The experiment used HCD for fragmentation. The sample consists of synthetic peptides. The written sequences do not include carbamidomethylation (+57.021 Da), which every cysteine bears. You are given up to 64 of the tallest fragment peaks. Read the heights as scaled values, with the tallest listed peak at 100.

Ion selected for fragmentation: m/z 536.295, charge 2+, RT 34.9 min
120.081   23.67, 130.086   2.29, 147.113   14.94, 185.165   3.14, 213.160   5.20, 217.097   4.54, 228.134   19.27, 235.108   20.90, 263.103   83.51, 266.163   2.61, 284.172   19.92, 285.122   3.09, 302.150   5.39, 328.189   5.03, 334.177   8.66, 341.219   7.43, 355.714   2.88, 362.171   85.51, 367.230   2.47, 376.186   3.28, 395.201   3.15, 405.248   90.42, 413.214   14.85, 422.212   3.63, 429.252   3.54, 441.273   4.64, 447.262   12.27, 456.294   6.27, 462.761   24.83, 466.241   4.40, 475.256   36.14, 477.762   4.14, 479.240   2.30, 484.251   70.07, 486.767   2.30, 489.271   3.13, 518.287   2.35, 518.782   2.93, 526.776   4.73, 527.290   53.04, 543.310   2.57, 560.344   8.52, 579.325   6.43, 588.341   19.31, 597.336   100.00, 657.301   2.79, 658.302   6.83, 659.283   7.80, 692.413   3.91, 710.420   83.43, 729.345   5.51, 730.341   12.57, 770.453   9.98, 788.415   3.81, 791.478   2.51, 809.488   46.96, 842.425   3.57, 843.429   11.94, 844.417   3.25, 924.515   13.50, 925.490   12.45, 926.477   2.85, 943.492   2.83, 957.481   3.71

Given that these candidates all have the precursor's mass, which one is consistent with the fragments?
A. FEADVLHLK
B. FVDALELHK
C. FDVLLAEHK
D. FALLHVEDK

Option: C; peptide: FDVLLAEHK.

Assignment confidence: 0.99
Peak identities: 147.113 (y1) | 284.172 (y2) | 413.214 (y3) | 484.251 (y4) | 597.336 (y5) | 710.420 (y6) | 355.714 (y6^2+) | 809.488 (y7) | 405.248 (y7^2+) | 924.515 (y8) | 462.761 (y8^2+) | 263.103 (b2) | 362.171 (b3) | 475.256 (b4) | 588.341 (b5) | 788.415 (b7) | 130.086 (y1-17) | 266.163 (y2-18) | 395.201 (y3-18) | 466.241 (y4-18) | 579.325 (y5-18) | 692.413 (y6-18) | 791.478 (y7-18) | 235.108 (a2) | 334.177 (a3) | 447.262 (a4) | 560.344 (a5) | 527.290 (precursor-18^2+) | 185.165 (internal VL-28) | 213.160 (internal VL) | 328.189 (internal DVL) | 441.273 (internal DVLL) | 120.081 (immonium F)